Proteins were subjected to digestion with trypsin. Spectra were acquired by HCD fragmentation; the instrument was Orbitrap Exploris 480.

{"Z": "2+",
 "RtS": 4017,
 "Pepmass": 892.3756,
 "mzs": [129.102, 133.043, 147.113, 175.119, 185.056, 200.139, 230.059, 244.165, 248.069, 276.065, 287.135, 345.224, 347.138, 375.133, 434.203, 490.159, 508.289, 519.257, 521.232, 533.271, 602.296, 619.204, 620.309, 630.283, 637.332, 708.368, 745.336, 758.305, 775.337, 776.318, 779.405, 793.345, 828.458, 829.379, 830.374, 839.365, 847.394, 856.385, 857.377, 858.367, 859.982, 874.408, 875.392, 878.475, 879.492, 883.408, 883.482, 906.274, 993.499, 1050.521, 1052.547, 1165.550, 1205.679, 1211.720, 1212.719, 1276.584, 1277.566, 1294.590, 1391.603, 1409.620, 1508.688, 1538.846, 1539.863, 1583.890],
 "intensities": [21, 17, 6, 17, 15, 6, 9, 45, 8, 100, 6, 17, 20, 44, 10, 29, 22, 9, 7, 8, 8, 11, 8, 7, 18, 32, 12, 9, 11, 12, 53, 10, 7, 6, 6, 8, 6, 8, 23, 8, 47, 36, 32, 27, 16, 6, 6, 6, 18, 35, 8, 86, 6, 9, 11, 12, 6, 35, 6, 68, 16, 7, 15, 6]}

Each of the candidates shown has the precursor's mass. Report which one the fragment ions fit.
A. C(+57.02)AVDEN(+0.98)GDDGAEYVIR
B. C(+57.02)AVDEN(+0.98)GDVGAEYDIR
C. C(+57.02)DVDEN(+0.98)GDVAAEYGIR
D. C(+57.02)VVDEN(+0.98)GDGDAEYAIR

Answer: C
Ion types: b and y; matched: 2 for A, 2 for B, 18 for C and 1 for D.

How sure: 99%
Fragment annotation: b2 at 276.065 | y11 at 1165.550 | y13 at 1409.620 | y7 at 779.405 | b3 at 375.133 | y12 at 1294.590 | y10 at 1050.521 | y6 at 708.368 | b4 at 490.159 | y8 at 878.475 | y4 at 508.289 | a3 at 347.138 | y9 at 993.499 | y5 at 637.332 | a1 at 133.043 | y1 at 175.119 | y3 at 345.224 | y14 at 1508.688 | y12-H2O at 1276.584 | b5 at 619.204 | a2 at 248.069 | y5-NH3 at 620.309 | y13-H2O at 1391.603 | y12-NH3 at 1277.566 | b8 at 906.274